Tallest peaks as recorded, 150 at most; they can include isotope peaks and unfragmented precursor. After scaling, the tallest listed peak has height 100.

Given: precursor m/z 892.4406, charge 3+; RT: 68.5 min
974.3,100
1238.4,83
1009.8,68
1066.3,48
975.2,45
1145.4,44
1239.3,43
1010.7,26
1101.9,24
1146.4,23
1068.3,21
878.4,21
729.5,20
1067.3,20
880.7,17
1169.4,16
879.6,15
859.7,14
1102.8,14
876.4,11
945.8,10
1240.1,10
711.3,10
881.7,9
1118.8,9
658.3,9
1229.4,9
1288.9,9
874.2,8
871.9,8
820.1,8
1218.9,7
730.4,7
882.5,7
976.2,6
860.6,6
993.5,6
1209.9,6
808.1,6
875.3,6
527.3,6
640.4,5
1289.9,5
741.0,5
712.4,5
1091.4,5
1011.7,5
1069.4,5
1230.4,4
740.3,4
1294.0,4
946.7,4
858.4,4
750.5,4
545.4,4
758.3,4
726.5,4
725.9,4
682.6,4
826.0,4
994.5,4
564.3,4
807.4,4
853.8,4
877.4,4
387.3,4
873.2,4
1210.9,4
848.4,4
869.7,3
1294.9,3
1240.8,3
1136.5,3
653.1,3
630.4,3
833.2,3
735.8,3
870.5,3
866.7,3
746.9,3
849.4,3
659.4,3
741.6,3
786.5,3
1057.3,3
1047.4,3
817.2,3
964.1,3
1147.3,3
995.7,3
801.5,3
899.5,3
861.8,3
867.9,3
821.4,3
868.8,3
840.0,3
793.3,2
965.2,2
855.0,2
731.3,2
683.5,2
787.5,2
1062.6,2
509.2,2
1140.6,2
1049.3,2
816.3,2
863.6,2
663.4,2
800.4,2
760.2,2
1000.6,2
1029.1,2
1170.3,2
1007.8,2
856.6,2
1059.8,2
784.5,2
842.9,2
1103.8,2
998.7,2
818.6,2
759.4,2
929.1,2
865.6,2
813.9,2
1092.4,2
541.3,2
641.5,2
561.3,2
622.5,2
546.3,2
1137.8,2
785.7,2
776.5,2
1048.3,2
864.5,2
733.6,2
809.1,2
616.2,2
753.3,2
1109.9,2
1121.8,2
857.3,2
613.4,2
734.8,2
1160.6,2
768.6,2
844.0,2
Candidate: VTGESALAGIYYSLEKN[+0.9840]GASVSSENK
Est. probability: 98%
Lower-ranked matches: none close
Modified residues: deamidation on N17
Mass error: +1.0 ppm
Explained intensity: 45%
Bond coverage: 14 of 25
Measured neutral mass: 2674.300 Da
What each peak is: 387.3 b4+ | 545.4 b6+ | 546.3 b6+ iso1 | 564.3 y5+ | 658.3 b7+ | 659.4 b7+ iso1 | 663.4 y6+ | 711.3 b8-H2O+ or y20+++ | 729.5 b8+ | 730.4 b8+ iso1 | 786.5 b9+ | 821.4 y8+ | 859.7 y25+++ | 878.4 y9+ | 879.6 y9+ iso1 | 945.8 y17++ | 974.3 y18++ | 993.5 y10+ | 994.5 y10+ iso1 | 1009.8 y19++ | 1062.6 b11+ | 1066.3 y20++ | 1101.9 y21++ | 1145.4 y22++ | 1238.4 y24++ | 1288.9 y25++

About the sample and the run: The study's record names Streptococcus agalactiae FSL S3-026 and Streptococcus dysgalactiae subsp. equisimilis SK1249. The study examines how the multidomain architecture of the Streptococcus dysgalactiae phage endolysin PlySK1249 (amidase, LysM binding and CHAP endopeptidase domains) contributes to lysis and how host cell wall proteases cleave it. LC-MS/MS was used for three purposes: peptidoglycan digests from the full enzyme and truncated constructs, gel bands of proteolysed endolysin, and size-exclusion fractions of a cell wall protein extract, to identify the proteases. Digestion protease: trypsin. Fragment masses are of low resolution, good to about 0.5 m/z.